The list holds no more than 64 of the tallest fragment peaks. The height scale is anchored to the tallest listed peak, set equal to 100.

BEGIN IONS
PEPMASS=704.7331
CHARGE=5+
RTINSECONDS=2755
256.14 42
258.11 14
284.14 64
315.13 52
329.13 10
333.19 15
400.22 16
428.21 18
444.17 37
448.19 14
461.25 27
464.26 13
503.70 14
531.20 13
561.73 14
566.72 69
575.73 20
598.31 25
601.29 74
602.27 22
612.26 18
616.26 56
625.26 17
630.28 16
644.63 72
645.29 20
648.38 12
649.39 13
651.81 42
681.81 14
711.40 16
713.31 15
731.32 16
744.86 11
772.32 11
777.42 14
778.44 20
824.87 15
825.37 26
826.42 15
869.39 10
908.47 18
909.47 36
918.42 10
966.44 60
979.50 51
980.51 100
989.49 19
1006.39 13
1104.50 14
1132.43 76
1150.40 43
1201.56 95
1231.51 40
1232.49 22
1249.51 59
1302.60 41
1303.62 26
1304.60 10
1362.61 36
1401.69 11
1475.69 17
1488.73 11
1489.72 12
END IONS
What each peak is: no assignments
Candidates: none found
Measured neutral mass: 3518.629 Da

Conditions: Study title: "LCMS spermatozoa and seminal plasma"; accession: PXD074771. This sample is of Equus caballus origin. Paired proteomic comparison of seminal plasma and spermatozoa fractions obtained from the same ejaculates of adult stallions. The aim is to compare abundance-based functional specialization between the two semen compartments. Recorded for this sample: material: seminal plasma. Proteins were digested with trypsin. The measurements used Q Exactive HF as the mass spectrometer and HCD for fragmentation.